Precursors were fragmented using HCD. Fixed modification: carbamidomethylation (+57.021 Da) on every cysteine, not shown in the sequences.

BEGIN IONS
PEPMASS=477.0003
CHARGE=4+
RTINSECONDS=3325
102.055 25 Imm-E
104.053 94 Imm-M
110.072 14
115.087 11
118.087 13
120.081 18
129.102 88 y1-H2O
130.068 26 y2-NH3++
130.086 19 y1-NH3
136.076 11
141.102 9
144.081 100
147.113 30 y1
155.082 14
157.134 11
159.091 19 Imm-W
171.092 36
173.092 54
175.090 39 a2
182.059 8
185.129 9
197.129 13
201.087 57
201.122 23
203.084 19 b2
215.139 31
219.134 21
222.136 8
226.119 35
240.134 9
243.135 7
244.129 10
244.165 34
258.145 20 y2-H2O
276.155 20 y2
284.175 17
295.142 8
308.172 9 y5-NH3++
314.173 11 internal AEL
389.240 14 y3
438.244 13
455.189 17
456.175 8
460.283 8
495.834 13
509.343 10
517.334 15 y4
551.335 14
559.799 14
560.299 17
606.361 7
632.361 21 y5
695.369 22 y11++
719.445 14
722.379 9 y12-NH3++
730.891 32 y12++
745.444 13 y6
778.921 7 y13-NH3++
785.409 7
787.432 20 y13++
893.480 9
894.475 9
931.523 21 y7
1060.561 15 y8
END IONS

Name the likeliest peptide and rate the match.
MAELASNKEWLDKIEK
Match probability: 99%
Could also be: none close

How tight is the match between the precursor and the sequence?
The theoretical value, m/z 477.0001, yields a relative error of +0.4 ppm.

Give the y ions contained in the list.
y1, y2, y3, y4, y5, y6, y7, y8, y11, y12 and y13.

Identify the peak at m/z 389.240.
For m/z 389.240, the assignment is y3: the last 3 residues (IEK), charge 1+.